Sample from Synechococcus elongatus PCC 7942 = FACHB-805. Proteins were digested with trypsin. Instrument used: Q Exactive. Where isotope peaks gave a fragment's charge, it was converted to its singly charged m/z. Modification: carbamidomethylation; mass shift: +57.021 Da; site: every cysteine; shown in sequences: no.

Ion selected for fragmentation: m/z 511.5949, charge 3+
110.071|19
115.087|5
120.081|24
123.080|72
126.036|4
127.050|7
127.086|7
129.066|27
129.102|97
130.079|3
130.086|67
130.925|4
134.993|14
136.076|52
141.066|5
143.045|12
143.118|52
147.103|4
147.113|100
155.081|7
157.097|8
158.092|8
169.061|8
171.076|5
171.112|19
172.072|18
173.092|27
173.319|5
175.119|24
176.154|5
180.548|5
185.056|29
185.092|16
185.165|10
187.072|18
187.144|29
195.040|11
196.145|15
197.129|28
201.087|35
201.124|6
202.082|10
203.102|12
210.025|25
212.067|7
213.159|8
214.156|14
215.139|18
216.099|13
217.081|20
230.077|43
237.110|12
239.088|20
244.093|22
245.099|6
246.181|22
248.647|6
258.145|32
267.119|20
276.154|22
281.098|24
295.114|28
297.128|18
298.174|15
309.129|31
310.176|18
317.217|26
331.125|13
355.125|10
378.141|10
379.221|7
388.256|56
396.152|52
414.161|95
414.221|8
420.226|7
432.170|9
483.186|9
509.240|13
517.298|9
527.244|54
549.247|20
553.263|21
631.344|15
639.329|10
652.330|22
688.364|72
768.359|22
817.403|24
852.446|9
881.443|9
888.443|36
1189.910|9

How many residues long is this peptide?
Its length is 13 residues.

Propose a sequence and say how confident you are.
1. AGQRPEELVDQYK [95%]

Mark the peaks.
y(1) 147.113 | y(1)-H2O 129.102 | y(1)-NH3 130.086 | Y immonium 136.076 | b(2) 129.066 | y(5) 652.330 | b(7) 768.359 | y(4) 553.263 | y(2) 310.176 | b(6) 639.329 | b(8) 881.443 | y(3)-H2O 420.226
Looks chimeric with: DNTTIVAEGNEAAVK, charge 3, m/z 511.26; its peaks: b(2) 230.077 | y(2) 246.181 | y(3) 317.217 | b(3) 331.125 | y(4) 388.256 | b(4) 432.170 | y(5) 517.298 | y(6) 631.344 | y(7) 688.364 | y(8) 817.403 | y(9) 888.443